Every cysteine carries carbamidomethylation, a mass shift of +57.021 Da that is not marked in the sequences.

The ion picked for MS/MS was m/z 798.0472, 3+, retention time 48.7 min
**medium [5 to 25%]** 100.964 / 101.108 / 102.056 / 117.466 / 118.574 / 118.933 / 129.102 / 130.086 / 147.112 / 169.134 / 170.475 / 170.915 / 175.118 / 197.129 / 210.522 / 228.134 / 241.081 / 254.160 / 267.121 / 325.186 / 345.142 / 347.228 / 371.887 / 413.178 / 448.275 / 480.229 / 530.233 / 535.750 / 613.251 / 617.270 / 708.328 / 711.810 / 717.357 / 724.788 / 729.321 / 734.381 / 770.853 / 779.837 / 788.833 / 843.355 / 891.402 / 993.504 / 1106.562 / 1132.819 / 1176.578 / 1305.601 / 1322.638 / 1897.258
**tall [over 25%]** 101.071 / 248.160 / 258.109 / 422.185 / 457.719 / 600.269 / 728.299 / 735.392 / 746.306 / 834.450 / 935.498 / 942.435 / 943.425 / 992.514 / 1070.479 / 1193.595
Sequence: SSFHASEPVQESNGTVGTETVTK - very high, 99%
Mods: none; Formula: C100H158N28O40; Monoisotopic mass: 2391.1190 Da; Matched intensity: 73%; Cleavages seen: 16 of 22; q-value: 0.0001; Neutral mass: 2391.120 Da
Peak identities: 101.071 -> immonium Q, 101.108 -> immonium K, 102.056 -> immonium E, 129.102 -> y1-H2O, 130.086 -> y1-NH3, 147.112 -> y1, 169.134 -> PV-CO internal, 197.129 -> PV internal, 228.134 -> VQ internal, 248.160 -> y2, 258.109 -> QE internal, 325.186 -> PVQ internal, 345.142 -> QES internal, 347.228 -> y3, 413.178 -> b8-H2O++, 422.185 -> b8++, 448.275 -> y4, 530.233 -> b5, 535.750 -> b10++, 600.269 -> b11++, 617.270 -> b6, 728.299 -> b7-H2O, 729.321 -> b14++, 735.392 -> y7, 746.306 -> b7, 779.837 -> b15++, 834.450 -> y8, 843.355 -> b8, 935.498 -> y9, 942.435 -> b9, 992.514 -> y10, 1070.479 -> b10, 1106.562 -> y11, 1176.578 -> y12-NH3, 1193.595 -> y12, 1305.601 -> y13-NH3, 1322.638 -> y13

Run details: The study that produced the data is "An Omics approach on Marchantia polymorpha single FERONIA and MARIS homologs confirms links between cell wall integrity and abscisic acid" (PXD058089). Biological source: Marchantia polymorpha. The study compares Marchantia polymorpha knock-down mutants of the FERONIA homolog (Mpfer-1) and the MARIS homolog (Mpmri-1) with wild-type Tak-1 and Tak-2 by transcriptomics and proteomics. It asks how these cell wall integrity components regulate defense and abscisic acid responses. For digestion, trypsin was used. Acquired on Q Exactive Plus with HCD.